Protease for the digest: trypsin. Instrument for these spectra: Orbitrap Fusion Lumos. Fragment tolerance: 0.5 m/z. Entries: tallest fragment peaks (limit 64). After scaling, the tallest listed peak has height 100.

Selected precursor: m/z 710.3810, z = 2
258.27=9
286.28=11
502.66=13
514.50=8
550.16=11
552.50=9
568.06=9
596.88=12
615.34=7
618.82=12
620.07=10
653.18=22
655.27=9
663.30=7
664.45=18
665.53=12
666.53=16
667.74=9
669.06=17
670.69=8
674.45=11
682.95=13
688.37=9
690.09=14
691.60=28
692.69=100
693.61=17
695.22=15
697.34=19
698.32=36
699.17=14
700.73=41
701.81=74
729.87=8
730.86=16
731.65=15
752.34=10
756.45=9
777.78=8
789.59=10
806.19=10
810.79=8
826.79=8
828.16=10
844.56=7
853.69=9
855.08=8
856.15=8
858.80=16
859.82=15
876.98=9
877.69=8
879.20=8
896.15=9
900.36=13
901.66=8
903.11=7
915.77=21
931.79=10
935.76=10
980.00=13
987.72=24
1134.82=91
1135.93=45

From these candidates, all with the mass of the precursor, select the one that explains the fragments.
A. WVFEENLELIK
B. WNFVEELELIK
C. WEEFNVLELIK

Answer: A
Per candidate, the matched b and y ions number 9 for A, 2 for B and 4 for C.

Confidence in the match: 98%
Interpreted peaks:
  258.27 a2
  286.28 b2
  502.66 y4
  568.06 y9++
  691.60 b5
  701.81 prec-H2O++
  729.87 y6
  777.78 a6
  858.80 y7
  901.66 b7-NH3
  987.72 y8
  1134.82 y9
  1135.93 y9 isotope